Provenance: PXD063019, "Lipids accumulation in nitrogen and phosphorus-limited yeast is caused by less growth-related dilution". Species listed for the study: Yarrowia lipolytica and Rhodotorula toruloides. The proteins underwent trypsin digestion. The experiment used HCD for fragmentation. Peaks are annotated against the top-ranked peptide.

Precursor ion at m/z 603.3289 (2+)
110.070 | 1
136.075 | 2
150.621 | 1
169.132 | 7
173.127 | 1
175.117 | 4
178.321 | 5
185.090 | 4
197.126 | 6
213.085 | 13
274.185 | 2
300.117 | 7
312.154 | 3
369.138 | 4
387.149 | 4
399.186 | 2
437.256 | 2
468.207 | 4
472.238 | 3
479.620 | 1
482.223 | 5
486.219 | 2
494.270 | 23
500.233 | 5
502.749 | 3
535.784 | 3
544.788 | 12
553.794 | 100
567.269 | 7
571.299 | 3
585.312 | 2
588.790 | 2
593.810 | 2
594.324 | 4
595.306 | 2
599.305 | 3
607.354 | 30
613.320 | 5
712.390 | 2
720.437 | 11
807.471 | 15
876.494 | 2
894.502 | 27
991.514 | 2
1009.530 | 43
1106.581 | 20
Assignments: 175.117 y1 +R, 274.185 y2 +V, 437.256 y3 +Y, 494.270 y4 +G, 607.354 y5 +I, 720.437 y6 +I, 807.471 y7 +S, 894.502 y8 +S, 1009.530 y9 +D, 1106.581 y10 +P, 553.794 y10^2, 197.126 b2 +VP, 312.154 b3 +D, 399.186 b4 +S, 486.219 b5 +S, 599.305 b6 +I, 712.390 b7 +I, 876.494 y8-H2O, 991.514 y9-H2O, 544.788 y10-H2O^2, 468.207 b5-H2O, 169.132 a2, 594.324 prec-H2O^2, 185.090 int(PD-CO), 213.085 int(PD), 300.117 int(PDS), 387.149 int(PDSS), 500.233 int(PDSSI), 613.320 int(PDSSII), 136.075 Imm-Y
Ranking:
  VPDSSIIGYVR	99%
Modified residues: none | Chemical formula: C54H88N14O17 | Calculated monoisotopic mass: 1204.6452 Da | Explained intensity: 89% | Precursor neutral mass: 1204.643 Da